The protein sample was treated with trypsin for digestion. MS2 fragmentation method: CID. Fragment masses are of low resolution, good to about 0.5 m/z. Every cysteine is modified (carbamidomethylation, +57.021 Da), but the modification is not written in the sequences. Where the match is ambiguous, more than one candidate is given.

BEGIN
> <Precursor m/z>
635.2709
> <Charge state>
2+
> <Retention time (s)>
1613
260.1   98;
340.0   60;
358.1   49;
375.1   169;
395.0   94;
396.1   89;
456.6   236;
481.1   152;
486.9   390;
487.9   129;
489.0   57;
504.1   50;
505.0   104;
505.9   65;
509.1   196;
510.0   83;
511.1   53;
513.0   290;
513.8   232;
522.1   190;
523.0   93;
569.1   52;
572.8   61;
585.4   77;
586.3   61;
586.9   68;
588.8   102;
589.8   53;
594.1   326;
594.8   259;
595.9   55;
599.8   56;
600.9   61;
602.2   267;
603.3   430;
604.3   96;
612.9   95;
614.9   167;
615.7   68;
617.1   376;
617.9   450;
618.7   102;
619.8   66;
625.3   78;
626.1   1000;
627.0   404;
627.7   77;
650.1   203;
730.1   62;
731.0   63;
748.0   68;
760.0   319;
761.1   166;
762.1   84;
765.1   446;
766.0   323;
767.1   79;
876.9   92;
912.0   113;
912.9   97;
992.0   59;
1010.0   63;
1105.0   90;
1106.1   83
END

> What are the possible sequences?
#1 EDLM[+15.9949]DQM[+15.9949]DLK: 99%

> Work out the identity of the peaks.
260.1: y2 | 340.0: b3-H2O | 375.1: y3 | 456.6: y7^2 | 486.9: b4-H2O | 487.9: b4-H2O 13C | 505.0: b4 | 513.0: y8^2 | 522.1: y4 | 626.1: p-H2O^2 | 650.1: y5 | 730.1: b6-H2O | 731.0: b6-NH3 | 748.0: b6 | 765.1: y6